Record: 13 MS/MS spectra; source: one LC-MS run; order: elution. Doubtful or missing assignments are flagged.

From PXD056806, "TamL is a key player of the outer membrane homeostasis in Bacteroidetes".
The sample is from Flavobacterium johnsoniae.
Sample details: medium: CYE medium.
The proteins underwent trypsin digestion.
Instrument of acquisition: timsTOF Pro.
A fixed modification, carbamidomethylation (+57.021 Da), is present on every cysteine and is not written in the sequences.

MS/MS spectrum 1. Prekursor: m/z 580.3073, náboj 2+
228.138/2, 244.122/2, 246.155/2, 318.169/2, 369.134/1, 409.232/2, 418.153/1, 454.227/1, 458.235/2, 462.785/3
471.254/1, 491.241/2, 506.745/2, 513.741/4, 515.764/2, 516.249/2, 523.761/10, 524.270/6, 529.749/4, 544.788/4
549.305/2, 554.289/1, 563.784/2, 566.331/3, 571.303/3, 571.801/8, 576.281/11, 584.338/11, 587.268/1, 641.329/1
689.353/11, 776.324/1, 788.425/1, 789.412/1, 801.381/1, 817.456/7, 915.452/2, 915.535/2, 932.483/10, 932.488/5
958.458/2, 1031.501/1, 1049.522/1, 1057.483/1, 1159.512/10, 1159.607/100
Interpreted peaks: 228.138 [b3] | 454.227 [b5-NH3] | 458.235 [y4-H2O] | 471.254 [b5] | 571.303 [parent-H2O++] | 571.801 [parent-NH3++] | 689.353 [y6] | 915.452 [y8-NH3] | 932.483 [y8] | 1159.607 [parent]
Best match: GGLKDNVSNQK - less likely

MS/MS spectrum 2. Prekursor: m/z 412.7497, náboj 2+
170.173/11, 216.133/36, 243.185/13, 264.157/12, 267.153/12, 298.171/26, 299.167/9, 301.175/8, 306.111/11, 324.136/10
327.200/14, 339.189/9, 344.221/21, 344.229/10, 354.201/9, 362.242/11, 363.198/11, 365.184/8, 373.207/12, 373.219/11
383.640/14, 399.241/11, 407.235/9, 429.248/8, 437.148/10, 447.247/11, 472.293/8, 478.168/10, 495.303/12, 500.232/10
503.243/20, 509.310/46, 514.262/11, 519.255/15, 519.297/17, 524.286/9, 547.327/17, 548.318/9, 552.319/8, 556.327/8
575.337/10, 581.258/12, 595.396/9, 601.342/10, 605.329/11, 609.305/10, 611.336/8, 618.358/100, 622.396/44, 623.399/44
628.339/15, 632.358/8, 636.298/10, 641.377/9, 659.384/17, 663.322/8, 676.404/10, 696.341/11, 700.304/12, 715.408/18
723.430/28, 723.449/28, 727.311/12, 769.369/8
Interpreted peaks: 298.171 [b3-H2O] | 344.229 [y3-H2O] | 362.242 [y3] | 509.310 [y4] | 622.396 [y5] | 723.449 [y6]
Best match: TTLFSKK - more likely than not

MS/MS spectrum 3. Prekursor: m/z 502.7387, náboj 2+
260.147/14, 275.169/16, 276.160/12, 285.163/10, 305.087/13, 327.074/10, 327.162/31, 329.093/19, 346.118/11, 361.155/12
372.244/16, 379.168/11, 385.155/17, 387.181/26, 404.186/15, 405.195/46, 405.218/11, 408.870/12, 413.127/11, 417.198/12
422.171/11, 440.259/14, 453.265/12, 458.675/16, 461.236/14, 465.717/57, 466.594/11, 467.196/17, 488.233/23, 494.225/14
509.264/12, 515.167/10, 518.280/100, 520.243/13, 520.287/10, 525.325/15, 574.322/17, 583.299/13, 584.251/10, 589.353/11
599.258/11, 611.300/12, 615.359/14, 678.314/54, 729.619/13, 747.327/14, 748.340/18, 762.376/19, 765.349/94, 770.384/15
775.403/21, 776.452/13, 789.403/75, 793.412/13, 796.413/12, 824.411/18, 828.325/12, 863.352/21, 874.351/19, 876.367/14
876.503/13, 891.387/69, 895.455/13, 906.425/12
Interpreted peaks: -
Best match: unassigned

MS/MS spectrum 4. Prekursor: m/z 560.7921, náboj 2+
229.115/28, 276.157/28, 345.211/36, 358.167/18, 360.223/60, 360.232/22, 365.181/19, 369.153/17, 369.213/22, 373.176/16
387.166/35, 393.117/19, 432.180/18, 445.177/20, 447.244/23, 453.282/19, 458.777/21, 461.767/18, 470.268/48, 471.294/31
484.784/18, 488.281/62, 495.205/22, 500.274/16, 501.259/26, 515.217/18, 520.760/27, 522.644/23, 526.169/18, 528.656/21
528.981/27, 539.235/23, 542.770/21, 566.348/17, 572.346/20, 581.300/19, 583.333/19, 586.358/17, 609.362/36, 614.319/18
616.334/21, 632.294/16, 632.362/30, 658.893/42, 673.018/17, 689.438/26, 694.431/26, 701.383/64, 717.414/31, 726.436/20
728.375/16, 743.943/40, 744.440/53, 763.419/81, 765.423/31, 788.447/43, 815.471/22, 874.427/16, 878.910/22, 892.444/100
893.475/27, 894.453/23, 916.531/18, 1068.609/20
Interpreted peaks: 229.115 [b2] | 358.167 [b3] | 360.223 [y3] | 470.268 [y4-H2O] | 488.281 [y4] | 616.334 [y5] | 763.419 [y6] | 874.427 [y7-H2O] | 892.444 [y7]
Best match: DLEFQQVNK - about even

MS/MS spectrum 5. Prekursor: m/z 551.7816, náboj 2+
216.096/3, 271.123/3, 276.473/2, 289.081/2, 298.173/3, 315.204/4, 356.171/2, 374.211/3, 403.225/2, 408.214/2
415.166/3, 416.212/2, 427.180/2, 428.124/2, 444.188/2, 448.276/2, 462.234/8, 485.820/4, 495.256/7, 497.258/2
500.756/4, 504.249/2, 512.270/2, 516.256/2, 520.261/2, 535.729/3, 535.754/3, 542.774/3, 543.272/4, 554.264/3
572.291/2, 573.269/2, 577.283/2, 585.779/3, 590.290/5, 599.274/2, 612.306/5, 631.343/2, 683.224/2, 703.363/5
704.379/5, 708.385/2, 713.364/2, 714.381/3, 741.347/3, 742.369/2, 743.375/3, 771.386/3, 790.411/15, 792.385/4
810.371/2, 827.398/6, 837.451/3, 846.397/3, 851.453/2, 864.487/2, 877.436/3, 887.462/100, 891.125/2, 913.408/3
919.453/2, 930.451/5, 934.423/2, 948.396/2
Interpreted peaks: 216.096 [b2] | 298.173 [int. PSI] | 444.188 [int. QWE] | 462.234 [y3] | 495.256 [b5-H2O] | 542.774 [parent-H2O++] | 543.272 [parent-NH3++] | 572.291 [y4-H2O] | 573.269 [y4-NH3] | 590.290 [y4] | 790.411 [y6] | 810.371 [b7-NH3] | 827.398 [b7] | 887.462 [y7]
Best match: NTPSIQWEK - more likely than not

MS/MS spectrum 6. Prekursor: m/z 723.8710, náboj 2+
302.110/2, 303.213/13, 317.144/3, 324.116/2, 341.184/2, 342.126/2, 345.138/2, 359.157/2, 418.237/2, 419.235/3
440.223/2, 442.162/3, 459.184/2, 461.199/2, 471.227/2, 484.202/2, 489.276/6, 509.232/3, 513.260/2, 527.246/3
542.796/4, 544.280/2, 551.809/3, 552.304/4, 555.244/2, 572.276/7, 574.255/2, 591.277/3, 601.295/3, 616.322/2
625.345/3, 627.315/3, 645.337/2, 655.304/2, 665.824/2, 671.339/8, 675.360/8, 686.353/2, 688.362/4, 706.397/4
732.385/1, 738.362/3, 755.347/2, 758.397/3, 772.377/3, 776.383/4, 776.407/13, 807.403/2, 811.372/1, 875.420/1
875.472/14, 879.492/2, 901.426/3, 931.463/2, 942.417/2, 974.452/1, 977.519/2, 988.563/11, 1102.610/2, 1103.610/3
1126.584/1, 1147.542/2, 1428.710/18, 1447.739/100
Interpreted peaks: -
Best match: none found

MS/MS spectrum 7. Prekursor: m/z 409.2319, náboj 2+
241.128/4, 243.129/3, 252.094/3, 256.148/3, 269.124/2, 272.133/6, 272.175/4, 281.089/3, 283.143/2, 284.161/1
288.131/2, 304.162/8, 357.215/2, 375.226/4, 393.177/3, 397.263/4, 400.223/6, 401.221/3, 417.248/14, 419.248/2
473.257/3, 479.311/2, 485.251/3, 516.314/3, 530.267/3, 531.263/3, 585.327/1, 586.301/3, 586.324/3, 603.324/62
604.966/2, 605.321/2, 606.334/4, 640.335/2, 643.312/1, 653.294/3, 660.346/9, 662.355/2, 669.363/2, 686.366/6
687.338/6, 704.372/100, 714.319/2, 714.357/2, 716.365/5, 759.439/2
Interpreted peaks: -
Best match: no confident match

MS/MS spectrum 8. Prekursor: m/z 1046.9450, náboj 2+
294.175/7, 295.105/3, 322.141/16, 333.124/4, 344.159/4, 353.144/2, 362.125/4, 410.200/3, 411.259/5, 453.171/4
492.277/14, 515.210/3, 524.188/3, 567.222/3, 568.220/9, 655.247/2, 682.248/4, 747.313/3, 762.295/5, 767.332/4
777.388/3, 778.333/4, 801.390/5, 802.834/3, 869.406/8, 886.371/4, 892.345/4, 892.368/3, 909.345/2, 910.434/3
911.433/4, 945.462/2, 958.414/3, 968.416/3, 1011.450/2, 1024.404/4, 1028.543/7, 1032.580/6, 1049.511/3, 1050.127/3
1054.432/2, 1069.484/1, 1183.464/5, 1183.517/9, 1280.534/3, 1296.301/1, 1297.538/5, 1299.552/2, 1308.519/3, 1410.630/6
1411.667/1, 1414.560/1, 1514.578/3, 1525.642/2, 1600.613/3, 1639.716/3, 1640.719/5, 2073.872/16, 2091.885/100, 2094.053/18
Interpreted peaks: -
Best match: unknown

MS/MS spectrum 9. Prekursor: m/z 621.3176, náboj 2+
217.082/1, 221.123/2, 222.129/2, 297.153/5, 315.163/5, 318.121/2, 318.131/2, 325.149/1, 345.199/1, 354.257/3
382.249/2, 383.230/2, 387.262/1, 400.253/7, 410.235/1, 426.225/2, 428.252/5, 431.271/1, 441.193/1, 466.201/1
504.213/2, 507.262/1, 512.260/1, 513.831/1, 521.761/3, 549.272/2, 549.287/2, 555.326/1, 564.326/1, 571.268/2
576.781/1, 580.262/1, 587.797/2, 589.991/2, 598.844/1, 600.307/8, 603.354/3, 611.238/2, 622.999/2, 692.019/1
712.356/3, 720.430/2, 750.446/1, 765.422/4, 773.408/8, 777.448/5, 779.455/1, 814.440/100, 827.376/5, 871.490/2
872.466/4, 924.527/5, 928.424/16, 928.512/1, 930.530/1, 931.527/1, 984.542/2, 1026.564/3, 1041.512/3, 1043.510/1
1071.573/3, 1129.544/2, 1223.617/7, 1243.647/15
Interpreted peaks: -
Best match: none found

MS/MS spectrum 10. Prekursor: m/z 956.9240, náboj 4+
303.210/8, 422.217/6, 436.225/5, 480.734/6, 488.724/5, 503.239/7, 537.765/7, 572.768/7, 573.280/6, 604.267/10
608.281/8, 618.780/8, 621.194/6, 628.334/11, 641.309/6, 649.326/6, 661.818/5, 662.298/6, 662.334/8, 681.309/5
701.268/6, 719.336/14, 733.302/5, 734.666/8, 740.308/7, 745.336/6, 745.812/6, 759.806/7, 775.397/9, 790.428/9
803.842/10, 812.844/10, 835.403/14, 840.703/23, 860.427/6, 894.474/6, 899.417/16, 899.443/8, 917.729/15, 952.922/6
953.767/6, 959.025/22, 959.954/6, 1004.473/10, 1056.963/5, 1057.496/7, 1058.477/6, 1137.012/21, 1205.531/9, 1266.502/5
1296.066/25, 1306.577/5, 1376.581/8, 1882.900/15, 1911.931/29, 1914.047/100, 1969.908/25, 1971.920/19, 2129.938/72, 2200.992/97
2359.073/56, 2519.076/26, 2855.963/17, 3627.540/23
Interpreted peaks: -
Best match: no reliable match
A peptide near this m/z would explain some peaks: VVGKDEFNNACACSAACSSGAMVFGDVNDKESEVAK (4+, m/z 956.67): 628.334 [b6] | 662.334 [y6] | 775.397 [b7] | 790.428 [y7] | 1969.908 [y19] | 2129.938 [y20] | 2200.992 [y21] | 2519.076 [y24]

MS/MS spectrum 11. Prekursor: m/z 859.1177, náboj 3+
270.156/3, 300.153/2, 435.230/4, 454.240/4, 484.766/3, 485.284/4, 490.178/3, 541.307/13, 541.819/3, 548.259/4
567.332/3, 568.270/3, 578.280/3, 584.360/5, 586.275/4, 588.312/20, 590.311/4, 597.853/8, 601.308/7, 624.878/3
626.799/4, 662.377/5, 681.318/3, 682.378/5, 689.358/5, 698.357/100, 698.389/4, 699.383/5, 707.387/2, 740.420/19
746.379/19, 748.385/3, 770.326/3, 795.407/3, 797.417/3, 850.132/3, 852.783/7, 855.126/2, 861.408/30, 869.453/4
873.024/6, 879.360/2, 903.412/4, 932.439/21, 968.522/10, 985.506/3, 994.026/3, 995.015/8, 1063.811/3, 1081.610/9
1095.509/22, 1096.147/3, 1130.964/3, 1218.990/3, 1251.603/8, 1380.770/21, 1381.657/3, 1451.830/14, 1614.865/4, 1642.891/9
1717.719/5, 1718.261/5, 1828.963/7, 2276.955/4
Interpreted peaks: -
Best match: unassigned
A peptide near this m/z would explain some peaks: RNTLVNGGGVILEGVYADGTPNTTR (3+, m/z 858.78): 485.284 [b4] | 588.312 [y5] | 689.358 [y6] | 746.379 [y7] | 861.408 [y8] | 869.453 [b9] | 932.439 [y9] | 968.522 [b10] | 1081.610 [b11] | 1095.509 [y10] | 1251.603 [y12] | 1642.891 [b16] | 1828.963 [b18]

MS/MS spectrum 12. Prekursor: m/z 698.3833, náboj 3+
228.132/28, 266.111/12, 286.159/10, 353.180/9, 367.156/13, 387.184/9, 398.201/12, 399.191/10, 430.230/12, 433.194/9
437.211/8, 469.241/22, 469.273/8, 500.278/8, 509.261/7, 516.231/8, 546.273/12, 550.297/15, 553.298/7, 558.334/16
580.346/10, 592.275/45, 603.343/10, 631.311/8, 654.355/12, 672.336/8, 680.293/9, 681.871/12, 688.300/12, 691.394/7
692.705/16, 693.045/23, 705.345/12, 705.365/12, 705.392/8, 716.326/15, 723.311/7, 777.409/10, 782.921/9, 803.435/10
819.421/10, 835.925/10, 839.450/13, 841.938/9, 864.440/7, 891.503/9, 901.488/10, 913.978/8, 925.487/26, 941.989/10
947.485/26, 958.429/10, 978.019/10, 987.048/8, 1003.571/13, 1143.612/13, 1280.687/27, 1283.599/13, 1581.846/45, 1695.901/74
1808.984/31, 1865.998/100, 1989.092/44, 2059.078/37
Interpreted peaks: -
Best match: no reliable match

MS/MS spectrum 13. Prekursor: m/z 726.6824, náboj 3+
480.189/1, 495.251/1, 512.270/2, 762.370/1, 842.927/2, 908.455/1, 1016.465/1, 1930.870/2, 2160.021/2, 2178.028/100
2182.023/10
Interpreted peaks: -
Best match: no reliable match